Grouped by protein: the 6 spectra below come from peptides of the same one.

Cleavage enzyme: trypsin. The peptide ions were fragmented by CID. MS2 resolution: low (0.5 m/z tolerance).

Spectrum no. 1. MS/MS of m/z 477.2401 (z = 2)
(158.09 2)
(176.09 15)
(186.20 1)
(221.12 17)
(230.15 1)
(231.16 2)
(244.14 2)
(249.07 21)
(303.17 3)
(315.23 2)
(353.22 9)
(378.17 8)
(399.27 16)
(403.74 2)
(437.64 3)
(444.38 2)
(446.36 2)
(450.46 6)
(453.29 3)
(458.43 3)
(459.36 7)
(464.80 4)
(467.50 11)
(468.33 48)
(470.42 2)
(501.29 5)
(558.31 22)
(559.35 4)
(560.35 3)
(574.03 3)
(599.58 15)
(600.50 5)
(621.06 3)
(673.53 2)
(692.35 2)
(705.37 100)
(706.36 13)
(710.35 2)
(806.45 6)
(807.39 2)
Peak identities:
mz,ion
705.37,y7
468.33,precursor-H2O++
558.31,y6
249.07,b2
221.12,a2
706.36,y7 M+1
353.22,y7++
378.17,b3-H2O
806.45,y8
501.29,y5
559.35,y6 M+1
453.29,b4
244.14,y2
231.16,b2-H2O
710.35,b7
315.23,y3
692.35,b7-H2O
807.39,b8
Potential peptides:
* FTFGGEAPK: 0.99

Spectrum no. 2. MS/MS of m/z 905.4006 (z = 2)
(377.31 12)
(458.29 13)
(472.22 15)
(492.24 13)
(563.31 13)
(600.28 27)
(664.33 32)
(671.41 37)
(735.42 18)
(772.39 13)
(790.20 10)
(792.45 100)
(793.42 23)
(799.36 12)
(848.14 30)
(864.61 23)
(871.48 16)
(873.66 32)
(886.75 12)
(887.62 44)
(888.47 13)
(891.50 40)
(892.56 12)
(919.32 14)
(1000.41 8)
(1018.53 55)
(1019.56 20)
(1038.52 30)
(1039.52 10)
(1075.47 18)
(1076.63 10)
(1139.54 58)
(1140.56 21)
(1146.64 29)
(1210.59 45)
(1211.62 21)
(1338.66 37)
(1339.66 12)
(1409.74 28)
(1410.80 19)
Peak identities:
mz,ion
792.45,y8
1139.54,y11
1018.53,b10
1210.59,y12
891.50,y9
1338.66,y13
671.41,b7
664.33,y6
1038.52,y10
848.14,y17++
1146.64,b12
1409.74,y14
600.28,b6
793.42,y8 M+1
1140.56,y11 M+1
1211.62,y12 M+1
1019.56,b10 M+1
1410.80,y14 M+1
735.42,y7
1075.47,b11
472.22,b5
919.32,b9
492.24,y4
772.39,b8
563.31,y5
1339.66,y13 M+1
377.31,y3
892.56,y9 M+1
799.36,y16++
1076.63,b11 M+1
1039.52,y10 M+1
1000.41,b10-H2O
Potential peptides:
* DPGMAQATM[Oxidation]VGATADAMR: 0.99

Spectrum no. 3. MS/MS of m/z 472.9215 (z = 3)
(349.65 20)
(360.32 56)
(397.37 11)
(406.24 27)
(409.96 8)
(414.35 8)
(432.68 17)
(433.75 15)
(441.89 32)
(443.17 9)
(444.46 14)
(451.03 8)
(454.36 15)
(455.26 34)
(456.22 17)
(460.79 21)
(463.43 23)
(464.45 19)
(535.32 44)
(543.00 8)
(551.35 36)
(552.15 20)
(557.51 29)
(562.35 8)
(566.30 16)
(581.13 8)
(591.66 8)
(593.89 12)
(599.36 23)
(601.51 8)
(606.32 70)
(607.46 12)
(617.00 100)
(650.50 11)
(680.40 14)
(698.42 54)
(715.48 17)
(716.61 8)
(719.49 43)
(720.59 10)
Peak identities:
mz,ion
617.00,y13++
606.32,y5
360.32,y6++
698.42,b9
535.32,y4
719.49,y6
441.89,b11++
406.24,b10++
599.36,b8
349.65,b9++
566.30,y12++
680.40,b9-H2O
607.46,y5 M+1
720.59,y6 M+1
409.96,y7++
414.35,b5
543.00,b13++
Potential peptides:
* AITGAAGGVLADSWK: 0.99

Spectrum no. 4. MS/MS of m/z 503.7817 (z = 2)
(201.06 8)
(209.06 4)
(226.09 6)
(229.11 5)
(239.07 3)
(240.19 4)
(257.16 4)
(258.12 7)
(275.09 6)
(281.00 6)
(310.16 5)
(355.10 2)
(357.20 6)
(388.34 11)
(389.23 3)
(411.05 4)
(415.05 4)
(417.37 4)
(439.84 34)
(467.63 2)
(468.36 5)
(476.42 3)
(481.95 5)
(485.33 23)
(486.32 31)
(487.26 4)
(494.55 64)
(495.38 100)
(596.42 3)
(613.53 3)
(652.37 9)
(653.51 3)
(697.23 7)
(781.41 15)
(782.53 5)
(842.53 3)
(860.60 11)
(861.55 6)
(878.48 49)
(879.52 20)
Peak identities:
mz,ion
494.55,precursor-H2O++
878.48,y8
439.84,y8++
879.52,y8 M+1
781.41,y7
860.60,b8
652.37,y6
226.09,b2
861.55,b8 M+1
782.53,y7 M+1
310.16,y2
209.06,b2-NH3
596.42,b6
842.53,b8-H2O
653.51,y6 M+1
355.10,b3
Potential peptides:
* KPEGALTYK: 0.99

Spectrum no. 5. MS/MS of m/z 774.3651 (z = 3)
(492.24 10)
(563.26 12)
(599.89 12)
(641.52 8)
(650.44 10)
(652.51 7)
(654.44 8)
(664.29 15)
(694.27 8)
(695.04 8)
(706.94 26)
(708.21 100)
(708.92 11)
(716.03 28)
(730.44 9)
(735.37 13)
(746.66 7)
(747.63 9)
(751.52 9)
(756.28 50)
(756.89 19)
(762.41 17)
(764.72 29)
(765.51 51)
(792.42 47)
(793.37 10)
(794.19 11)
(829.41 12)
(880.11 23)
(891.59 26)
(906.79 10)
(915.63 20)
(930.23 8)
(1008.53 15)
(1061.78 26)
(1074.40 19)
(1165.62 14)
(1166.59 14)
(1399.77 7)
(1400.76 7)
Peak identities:
mz,ion
765.51,b15++
756.28,b15-H2O++
792.42,y8
716.03,b14++
891.59,y9
706.94,b14-H2O++
880.11,b18++
915.63,b19++
1074.40,b22++
664.29,y6
1008.53,b21++
735.37,y7
599.89,b12++
563.26,y5
829.41,b17++
794.19,b16++
492.24,y4
793.37,y8 M+1
650.44,b13++
641.52,b13-H2O++
Potential peptides:
* SAVNRDPGMAQATMVGATADAMR: 0.99

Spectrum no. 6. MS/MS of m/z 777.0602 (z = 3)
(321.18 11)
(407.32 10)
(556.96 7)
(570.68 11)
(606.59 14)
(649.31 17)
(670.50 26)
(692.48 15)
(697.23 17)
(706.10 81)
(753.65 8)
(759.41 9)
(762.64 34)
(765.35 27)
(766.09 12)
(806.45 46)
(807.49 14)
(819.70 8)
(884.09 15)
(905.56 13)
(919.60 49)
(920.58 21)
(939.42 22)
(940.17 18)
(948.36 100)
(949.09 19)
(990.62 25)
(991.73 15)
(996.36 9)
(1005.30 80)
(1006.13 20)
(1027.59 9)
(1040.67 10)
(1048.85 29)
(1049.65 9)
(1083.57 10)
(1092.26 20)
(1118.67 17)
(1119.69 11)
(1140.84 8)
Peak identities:
mz,ion
948.36,y18++ or b18++
706.10,b14++
1005.30,b19++
919.60,y8
806.45,y7
762.64,b15++
1048.85,b20++
670.50,b13++ or y19+++
990.62,y9
920.58,y8 M+1
1092.26,b21++
1118.67,y10
991.73,y9 M+1
692.48,y6
884.09,b17++
606.59,b12++
807.49,y7 M+1
321.18,y3
1119.69,y10 M+1
407.32,a4
1027.59,b10
753.65,b15-H2O++
819.70,b16++
Potential peptides:
* YSAIPGHTAEIAQALNEELSSK: 0.99

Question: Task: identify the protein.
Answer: Membrane protease subunit, stomatin/prohibitin family, contains C-terminal Zn-ribbon domain (SAMN02745229_00391, A0A1M5ST47, Butyrivibrio fibrisolvens).

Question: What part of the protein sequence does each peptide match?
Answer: AITGAAGGVLADSWK (6-20), FTFGGEAPK (117-125), YSAIPGHTAEIAQALNEELSSK (224-245), SAVNRDPGMAQATMVGATADAMR (278-300), DPGMAQATMVGATADAMR (283-300), KPEGALTYK (413-421).

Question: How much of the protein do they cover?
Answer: Covered: 78 of 453 residues = 17%.